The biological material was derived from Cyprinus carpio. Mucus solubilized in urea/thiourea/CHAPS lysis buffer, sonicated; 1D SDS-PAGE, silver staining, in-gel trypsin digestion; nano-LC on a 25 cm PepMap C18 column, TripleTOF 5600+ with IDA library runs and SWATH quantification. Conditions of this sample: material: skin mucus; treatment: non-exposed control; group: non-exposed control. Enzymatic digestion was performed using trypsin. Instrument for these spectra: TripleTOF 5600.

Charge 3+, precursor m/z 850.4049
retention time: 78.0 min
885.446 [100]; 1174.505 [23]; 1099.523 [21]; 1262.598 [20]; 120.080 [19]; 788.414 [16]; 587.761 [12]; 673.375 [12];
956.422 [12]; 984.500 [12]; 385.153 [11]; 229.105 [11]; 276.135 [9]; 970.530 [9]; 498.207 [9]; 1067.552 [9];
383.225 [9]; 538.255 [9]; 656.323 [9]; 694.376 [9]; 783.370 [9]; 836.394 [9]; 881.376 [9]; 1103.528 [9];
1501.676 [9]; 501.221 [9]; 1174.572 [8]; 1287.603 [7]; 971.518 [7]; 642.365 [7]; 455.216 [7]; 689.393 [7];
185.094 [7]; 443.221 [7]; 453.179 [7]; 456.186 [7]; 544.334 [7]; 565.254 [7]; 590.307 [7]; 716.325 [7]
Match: VGEDM(ox)HTIGFAIYDVPDELAGQR - good, 90%
Modified residues: oxidation on M5; Chemical formula: C111H169N29O38S; Share of listed intensity explained: 56%; Backbone bonds with an ion: 7 of 22
Fragment ions: [(120.080, "imm(F)"), (276.135, "int(GFA)"), (443.221, "y8(2+)"), (455.216, "int(PDEL)"), (587.761, "b11(2+)"), (656.323, "y6-17"), (673.375, "y6"), (881.376, "b8-18"), (885.446, "y8"), (956.422, "b9"), (984.500, "y9"), (1099.523, "y10"), (1174.505, "b11"), (1262.598, "y11"), (1287.603, "b12")]